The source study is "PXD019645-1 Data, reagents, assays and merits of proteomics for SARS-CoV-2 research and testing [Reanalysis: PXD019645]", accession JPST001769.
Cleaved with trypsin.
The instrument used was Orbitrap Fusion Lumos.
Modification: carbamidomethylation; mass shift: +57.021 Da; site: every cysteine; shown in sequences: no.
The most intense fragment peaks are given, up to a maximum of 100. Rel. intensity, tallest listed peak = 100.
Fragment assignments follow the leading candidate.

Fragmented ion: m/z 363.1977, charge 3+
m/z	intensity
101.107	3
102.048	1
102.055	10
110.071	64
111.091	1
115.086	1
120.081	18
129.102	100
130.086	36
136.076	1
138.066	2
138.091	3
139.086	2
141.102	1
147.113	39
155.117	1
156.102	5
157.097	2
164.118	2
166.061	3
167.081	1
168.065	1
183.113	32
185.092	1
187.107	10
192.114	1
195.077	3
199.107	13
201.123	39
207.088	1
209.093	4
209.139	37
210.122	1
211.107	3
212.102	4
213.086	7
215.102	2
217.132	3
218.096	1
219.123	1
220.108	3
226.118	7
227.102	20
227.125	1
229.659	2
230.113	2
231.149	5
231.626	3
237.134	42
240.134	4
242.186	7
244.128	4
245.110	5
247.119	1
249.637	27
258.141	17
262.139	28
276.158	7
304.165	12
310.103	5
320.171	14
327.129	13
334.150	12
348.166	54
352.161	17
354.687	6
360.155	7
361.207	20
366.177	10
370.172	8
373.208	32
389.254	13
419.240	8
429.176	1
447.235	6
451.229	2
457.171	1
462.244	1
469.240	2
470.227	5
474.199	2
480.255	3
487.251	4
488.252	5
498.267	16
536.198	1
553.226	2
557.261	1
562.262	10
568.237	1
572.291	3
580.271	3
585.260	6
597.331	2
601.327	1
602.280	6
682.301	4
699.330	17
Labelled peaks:
147.113 y1
276.158 y2
373.208 y3
187.107 y3²⁺
487.251 y4
244.128 y4²⁺
602.280 y5
699.330 y6
242.186 b2
389.254 b3
129.102 y1-H2O
130.086 y1-NH3
258.141 y2-H2O
469.240 y4-H2O
470.227 y4-NH3
682.301 y6-NH3
327.129 int. PDN
360.155 int. FPD
474.199 int. FPDN
488.252 int. KFPD
553.226 int. PDNPE
101.107 immonium K
102.055 immonium E
120.081 immonium F
Ranked matches: {"IKFPDNPEK": 0.99}
Formula: C50H78N12O15
Calculated monoisotopic mass: 1086.5710 Da
Precursor mass error: +0.3 ppm
Intensity explained: 37%
Cleavages seen: 7 of 8
Residues whose order the peaks leave open: I1-K2